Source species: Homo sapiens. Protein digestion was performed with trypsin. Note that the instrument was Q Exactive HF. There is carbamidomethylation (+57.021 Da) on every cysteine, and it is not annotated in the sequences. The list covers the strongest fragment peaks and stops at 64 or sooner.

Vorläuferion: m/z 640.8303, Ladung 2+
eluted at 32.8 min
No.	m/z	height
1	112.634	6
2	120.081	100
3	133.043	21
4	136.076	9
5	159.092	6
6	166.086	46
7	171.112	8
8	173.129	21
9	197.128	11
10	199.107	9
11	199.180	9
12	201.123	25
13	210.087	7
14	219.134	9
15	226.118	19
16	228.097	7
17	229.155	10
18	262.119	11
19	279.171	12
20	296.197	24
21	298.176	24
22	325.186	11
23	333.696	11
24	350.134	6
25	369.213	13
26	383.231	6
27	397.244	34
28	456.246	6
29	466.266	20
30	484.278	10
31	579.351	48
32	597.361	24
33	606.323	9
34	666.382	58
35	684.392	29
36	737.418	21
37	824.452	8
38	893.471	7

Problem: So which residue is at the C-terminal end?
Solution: F, phenylalanine.

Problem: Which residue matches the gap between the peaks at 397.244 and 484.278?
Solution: The two peaks differ by 87.034; this matches serine (S), residue mass 87.032.

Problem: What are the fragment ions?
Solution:
166.09 y1+
279.17 y2+
199.11 b2+
298.18 b3+
397.24 b4+
484.28 b5+
597.36 b6+
684.39 b7+
466.27 b5-H2O+
579.35 b6-H2O+
666.38 b7-H2O+
737.42 b8-H2O+
171.11 a2+
173.13 int. SI-CO
197.13 int. PV
201.12 int. SI
296.20 int. PVV
383.23 int. PVVS
120.08 F immonium
133.04 C(cam) immonium

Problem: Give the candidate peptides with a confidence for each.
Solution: TPVVSISACSLF
Confidence: 99%
Lower-ranked matches: none in contention

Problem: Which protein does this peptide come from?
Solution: BPI fold-containing family B member 2 (BPIFB2, Q8N4F0), residues 129 to 140.

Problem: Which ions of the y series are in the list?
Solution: y1 and y2.